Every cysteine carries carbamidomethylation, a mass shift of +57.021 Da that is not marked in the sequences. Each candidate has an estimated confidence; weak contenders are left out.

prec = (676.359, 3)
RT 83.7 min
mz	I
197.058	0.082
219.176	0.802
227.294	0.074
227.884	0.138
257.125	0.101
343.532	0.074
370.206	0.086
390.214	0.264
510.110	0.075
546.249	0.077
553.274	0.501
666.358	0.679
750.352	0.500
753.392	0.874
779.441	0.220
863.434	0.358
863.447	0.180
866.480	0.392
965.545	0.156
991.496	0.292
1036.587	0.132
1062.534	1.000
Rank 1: TPAM[Oxidation]YVAIQAVLSLYASGR (confidence 0.65); or TP[Oxidation]AMYVAIQAVLSLYASGR (confidence 0.30)
The doubt is over which residue is modified.
Neutral mass: 2026.055 Da
Peak assignments, taking the likeliest candidate:
- y4, 390.214
- y5, 553.274
- y6, 666.358
- y7, 753.392
- y8, 866.480
- y9, 965.545
- y10, 1036.587
- b7, 750.352
- b8, 863.434
- b9, 991.496
- b10, 1062.534

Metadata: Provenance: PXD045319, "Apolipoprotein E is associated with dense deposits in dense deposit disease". The biological material was derived from Homo sapiens. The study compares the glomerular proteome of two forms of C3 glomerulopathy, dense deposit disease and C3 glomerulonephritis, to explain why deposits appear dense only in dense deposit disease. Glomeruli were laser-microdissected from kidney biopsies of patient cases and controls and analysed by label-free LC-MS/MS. Experimental condition: material: laser-microdissected glomeruli (FFPE kidney biopsy); clinical group: C3 glomerulonephritis. The proteins had been digested by trypsin.